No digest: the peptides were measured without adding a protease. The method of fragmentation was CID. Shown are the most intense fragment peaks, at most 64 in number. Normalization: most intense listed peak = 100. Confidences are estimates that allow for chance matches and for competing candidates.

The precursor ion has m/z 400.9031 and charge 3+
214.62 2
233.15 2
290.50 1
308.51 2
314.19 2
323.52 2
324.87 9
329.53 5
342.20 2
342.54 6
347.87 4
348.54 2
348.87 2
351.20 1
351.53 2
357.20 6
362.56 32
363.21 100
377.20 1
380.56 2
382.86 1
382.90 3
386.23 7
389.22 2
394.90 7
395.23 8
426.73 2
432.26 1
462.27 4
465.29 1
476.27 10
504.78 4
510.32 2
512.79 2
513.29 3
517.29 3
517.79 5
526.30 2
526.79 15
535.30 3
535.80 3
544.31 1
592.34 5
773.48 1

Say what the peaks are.
y2 233.15; y6 773.48; y7++ 465.29; y8+++ 362.56; b3++ 214.62; b8++ 535.30; b5-NH3++ 377.20; b6-NH3++ 426.73; b7-NH3++ 476.27; b8-H2O++ 526.30; b8-NH3++ 526.79; p-H2O+++ 394.90; p-NH3+++ 395.23

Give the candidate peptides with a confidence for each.
#1 DRRWRVVTL - very high, 98%